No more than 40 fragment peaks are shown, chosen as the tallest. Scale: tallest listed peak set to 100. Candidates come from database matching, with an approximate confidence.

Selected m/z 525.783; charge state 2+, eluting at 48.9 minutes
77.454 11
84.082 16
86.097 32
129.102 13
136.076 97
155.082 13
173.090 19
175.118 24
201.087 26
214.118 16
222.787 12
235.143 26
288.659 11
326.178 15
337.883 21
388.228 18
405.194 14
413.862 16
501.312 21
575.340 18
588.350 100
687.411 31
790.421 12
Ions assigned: [(86.097, "imm. L/I"), (136.076, "imm. Y"), (173.090, "a2"), (175.118, "y1"), (201.087, "b2"), (214.118, "internal-VN"), (388.228, "y3"), (501.312, "y4"), (588.350, "y5"), (687.411, "y6")]
Best hit: EAYVSLVNR
Estimated confidence: 99%
Could also be: none close
Modified residues: none | Monoisotopic mass: 1049.5506 Da | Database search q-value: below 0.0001 | Protein match: Polysaccharide biosynthesis protein (SP_1272, A0A0H2UQB0) | Location: 280-288 | Organism: Streptococcus pneumoniae | Neutral mass: 1049.551 Da | Order not fixed by the main ion series: E1-A2, V7-N8

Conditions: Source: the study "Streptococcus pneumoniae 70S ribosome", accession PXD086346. The sample was prepared from Streptococcus pneumoniae TIGR4. Sample details: strain: TIGR4; material: purified 70S ribosome; genotype: wild type; extract: in-gel trypsin digest, three gel slices. Protease used: trypsin. Instrument: Q Exactive HF.